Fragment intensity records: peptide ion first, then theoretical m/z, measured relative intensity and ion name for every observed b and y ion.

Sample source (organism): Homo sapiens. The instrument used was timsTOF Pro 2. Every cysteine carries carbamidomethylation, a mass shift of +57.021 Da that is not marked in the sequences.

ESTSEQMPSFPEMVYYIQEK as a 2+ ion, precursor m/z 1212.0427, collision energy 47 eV
(662.263,23.80) [b6]
(793.303,100.00) [b7]
(1124.456,26.20) [b10]
(1299.629,66.65) [y10]
(1630.782,26.20) [y13]

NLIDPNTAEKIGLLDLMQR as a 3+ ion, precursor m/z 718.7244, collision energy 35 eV
(303.178,60.99) [y2]
(341.218,68.31) [b3]
(388.210,100.00) [y6²⁺]
(434.218,12.19) [y3]
(456.245,13.42) [b4]
(547.302,75.59) [y4]
(662.329,54.88) [y5]
(744.416,54.88) [y13²⁺]
(775.413,29.27) [y6]
(849.964,48.78) [y15²⁺]
(888.497,34.16) [y7]
(907.477,39.01) [y16²⁺]
(945.519,12.19) [y8]
(964.020,63.43) [y17²⁺]
(1058.603,14.64) [y9]
(1315.740,28.05) [y11]

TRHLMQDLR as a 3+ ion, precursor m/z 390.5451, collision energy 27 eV
(258.156,23.96) [b2]
(288.203,33.47) [y2]
(395.215,100.00) [b3]
(403.230,11.57) [y3]
(508.299,8.26) [b4]
(531.289,45.87) [y4]
(639.340,18.18) [b5]
(662.329,42.97) [y5]

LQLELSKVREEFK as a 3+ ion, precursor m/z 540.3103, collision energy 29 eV
(242.150,14.12) [b2]
(294.181,71.78) [y2]
(423.224,28.25) [y3]
(484.277,70.61) [b4]
(511.785,35.30) [y8²⁺]
(552.266,45.87) [y4]
(568.327,97.66) [y9²⁺]
(632.848,61.18) [y10²⁺]
(684.393,32.93) [b6]
(689.390,94.14) [y11²⁺]
(708.367,45.87) [y5]
(753.420,11.77) [y12²⁺]
(807.436,27.05) [y6]
(935.531,31.76) [y7]
(1022.563,100.00) [y8]
(1135.647,11.77) [y9]
(1264.690,25.88) [y10]

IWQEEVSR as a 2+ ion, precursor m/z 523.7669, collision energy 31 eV
(300.171,22.69) [b2]
(361.219,19.32) [y3]
(490.262,52.10) [y4]
(619.305,93.26) [y5]
(747.363,100.00) [y6]
(933.442,42.85) [y7]